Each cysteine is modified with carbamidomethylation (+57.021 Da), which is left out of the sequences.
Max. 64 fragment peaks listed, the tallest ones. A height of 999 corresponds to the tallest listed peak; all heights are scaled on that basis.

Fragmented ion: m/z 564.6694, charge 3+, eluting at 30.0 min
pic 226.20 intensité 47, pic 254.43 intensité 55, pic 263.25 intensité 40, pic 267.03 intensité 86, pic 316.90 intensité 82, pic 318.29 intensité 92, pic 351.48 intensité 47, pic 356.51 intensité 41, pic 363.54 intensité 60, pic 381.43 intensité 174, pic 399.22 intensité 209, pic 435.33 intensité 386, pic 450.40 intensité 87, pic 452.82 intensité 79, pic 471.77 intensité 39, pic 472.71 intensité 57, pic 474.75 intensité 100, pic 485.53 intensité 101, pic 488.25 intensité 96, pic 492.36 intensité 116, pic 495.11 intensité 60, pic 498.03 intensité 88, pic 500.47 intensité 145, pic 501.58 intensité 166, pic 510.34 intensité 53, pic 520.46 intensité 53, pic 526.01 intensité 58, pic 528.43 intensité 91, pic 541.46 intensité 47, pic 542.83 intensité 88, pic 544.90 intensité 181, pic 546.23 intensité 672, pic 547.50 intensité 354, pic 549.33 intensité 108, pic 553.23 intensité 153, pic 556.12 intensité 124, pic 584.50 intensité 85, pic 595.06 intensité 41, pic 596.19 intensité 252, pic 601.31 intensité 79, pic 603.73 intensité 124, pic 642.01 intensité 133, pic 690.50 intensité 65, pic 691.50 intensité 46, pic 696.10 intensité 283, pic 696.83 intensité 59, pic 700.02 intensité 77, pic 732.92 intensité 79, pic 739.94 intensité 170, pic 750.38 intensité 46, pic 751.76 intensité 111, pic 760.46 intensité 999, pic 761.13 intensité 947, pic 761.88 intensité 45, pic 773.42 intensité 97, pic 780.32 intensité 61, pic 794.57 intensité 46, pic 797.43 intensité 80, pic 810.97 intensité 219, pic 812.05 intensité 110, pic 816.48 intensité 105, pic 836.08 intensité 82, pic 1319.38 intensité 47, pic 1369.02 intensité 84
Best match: ATETVVTLKFDKLVK
Confidence: very high, 99%
PTMs: none | Monoisotopic mass: 1690.9869 Da | Share of listed intensity explained: 33% | Backbone bonds with an ion: 7 of 14 | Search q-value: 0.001 | Source protein: Clostridial hydrophobic W (FXB42_07820, A0A5D0WNU2) | Protein positions: 451-465 | Measured neutral mass: 1690.986 Da | Residues the ladder does not order: T4-V5, T7-D11, K12-V14
Peak identities:
ion	m/z
y10(2+)	596.19
y12(2+)	696.10
y13(2+)	760.46
y14(2+)	810.97
b6	601.31
b11(2+)	603.73
b14(2+)	773.42
b8-H2O	797.43
b8-H2O(2+)	399.22
y9(2+) or b10(2+)	546.23

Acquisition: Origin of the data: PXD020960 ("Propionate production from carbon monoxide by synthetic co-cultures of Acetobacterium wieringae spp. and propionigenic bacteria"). Species in the dataset: Acetobacterium wieringae and Anaerotignum neopropionicum DSM 3847. The study asks how a synthetic co-culture of the carboxydotrophic acetogen Acetobacterium wieringae strain JM and the propionigenic Anaerotignum neopropionicum converts carbon monoxide into propionate. Co-cultures grown on CO with acetate were sampled for proteomics at the acetogenic phase (day 4) and at later propionigenic phases (days 11 and 15); gel lanes were cut into slices and measured separately. Conditions of this sample: strain: Acetobacterium wieringae strain JM + Anaerotignum neopropionicum DSM 3847; material: cell pellet; treatment: carbon monoxide with 20 mM acetate; medium: basal medium with 1 mM formate, 0.1 g/L yeast extract, 20 mM acetate, CO/N2/CO2 (50:30:20) headspace; time: day 4; extract: SDS lysate, in-gel trypsin digest; fraction: gel slice 1. Peptides were generated by digestion with trypsin. Data were collected with CID fragmentation on LTQ Orbitrap. MS2 resolution: low (0.5 m/z tolerance).